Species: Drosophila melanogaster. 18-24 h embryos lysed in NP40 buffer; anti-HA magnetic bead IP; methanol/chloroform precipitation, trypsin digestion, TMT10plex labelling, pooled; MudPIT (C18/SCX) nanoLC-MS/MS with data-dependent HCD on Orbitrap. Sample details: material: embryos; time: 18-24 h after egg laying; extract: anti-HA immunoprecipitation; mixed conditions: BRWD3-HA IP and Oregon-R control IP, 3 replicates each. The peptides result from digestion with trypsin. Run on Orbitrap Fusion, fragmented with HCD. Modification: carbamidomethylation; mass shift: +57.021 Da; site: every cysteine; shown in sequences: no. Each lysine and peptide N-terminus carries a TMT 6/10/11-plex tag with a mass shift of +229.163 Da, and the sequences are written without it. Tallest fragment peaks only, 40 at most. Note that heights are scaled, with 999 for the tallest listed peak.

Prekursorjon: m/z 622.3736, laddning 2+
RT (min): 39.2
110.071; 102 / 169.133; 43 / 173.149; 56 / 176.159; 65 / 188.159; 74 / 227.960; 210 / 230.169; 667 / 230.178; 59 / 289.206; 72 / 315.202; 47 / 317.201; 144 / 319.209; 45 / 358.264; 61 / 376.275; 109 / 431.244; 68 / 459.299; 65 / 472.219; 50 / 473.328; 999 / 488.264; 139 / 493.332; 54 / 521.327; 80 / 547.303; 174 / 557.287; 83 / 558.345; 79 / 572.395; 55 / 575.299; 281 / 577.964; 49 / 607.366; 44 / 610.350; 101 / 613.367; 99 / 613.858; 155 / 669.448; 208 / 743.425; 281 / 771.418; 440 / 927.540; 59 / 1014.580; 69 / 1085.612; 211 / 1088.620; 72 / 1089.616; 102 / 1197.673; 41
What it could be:
1. SNGSPVPK 0.99
Modifications: only the fixed ones
Molecular formula: C49[13C]8H96N12[15N]2O16
Calculated mass: 1242.7338 Da
Mass error: -0.9 ppm
Share of listed intensity explained: 70%
Cleavages seen: 7 of 7
Protein: LD23158p (Dmel\CG2247, Q9VYW5)
Residues: 390-397
Precursor neutral mass: 1242.733 Da
Assignments: whole tag at 230.169, a1+ at 289.206, b1+ at 317.201, y1-H2O+ at 358.264, y1+ at 376.275, b2+ at 431.244, y2+ at 473.328, b3+ at 488.264, a4+ at 547.303, b4-H2O+ at 557.287, y3+ at 572.395, b4+ at 575.299, p-H2O++ at 613.367, p-NH3++ at 613.858, y4+ at 669.448, a6+ at 743.425, b6+ at 771.418, y7+ at 927.540